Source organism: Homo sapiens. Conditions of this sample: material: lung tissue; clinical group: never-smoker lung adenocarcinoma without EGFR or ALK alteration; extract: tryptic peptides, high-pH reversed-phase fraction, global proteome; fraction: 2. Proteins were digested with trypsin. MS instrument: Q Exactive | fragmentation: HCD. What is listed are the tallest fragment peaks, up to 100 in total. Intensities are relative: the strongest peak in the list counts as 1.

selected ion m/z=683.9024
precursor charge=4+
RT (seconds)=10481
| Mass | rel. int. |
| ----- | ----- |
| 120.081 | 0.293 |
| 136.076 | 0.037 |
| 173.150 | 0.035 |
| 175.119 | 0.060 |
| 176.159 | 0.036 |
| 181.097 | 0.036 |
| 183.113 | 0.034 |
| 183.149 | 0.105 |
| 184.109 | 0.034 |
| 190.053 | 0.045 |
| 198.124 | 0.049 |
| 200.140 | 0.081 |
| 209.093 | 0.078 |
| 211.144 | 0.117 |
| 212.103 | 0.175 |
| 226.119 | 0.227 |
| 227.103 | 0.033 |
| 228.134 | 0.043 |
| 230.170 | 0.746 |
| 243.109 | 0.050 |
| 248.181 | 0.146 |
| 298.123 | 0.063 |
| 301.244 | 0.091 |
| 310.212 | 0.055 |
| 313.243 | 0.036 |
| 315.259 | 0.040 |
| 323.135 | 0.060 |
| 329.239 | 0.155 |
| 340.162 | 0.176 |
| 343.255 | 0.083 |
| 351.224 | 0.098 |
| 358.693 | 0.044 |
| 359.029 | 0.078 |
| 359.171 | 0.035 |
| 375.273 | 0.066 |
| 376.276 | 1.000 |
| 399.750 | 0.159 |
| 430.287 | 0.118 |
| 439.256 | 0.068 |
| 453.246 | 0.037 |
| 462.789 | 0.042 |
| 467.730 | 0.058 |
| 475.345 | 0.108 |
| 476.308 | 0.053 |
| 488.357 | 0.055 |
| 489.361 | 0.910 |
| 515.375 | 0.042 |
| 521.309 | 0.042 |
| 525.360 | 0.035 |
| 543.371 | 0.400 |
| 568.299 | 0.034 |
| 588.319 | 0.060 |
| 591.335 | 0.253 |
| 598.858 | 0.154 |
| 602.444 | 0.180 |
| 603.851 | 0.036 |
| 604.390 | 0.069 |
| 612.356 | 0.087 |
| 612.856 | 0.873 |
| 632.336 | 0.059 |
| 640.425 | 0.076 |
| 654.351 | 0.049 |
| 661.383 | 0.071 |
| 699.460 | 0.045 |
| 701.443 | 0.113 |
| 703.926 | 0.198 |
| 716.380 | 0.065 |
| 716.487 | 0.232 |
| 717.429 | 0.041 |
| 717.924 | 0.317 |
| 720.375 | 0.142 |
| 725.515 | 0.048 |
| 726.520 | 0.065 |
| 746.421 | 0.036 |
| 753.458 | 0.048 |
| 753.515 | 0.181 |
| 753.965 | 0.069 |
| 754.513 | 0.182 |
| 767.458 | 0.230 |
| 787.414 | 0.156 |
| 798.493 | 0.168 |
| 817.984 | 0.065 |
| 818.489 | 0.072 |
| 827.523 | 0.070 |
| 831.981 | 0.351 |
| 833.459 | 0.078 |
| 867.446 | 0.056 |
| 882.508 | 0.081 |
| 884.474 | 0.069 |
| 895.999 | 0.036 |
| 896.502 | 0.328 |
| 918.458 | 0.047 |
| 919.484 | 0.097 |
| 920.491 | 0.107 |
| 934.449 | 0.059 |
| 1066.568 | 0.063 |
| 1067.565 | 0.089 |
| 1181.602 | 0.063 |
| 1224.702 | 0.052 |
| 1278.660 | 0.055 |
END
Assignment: [+229.1629]-VFDEFK[+229.1629]PLVEEPQNLIK[+229.1629], probability 0.99
PTMs: a TMT 6/10/11-plex tag on the N-terminus, a TMT 6/10/11-plex tag on K6 and a TMT 6/10/11-plex tag on K17 | Chemical formula: C120[13C]12H209N24[15N]3O34 | Monoisotopic mass: 2731.5769 Da | Share of listed intensity explained: 60% | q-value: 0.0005 | Taxon: Homo sapiens | Observed mass: 2731.580 Da
Fragment annotation:
y1+	376.276
y2+	489.361
y3+	602.444
y4+	716.487
b1+	329.239
b2+	476.308
b3+	591.335
b4+	720.375
b5+	867.446
b6+	1224.702
b6++	612.856
b7++	661.383
b8++	717.924
b9++	767.458
b10++	831.981
b11++	896.502
y4-NH3+	699.460
y5-NH3+	827.523
y6-NH3++	462.789
b6-H2O++	603.851
a1+	301.244
int. PL-CO	183.149
int. PQ-CO	198.124
int. NL-CO	200.140
int. EP-H2O	209.093
int. PL	211.144
int. PQ	226.119
int. EP	227.103
int. NL	228.134
int. QN	243.109
int. PLV	310.212
int. PQN	340.162
int. PLVE	439.256
int. PQNL	453.246
int. PLVEE	568.299
imm F	120.081
intact tag	230.170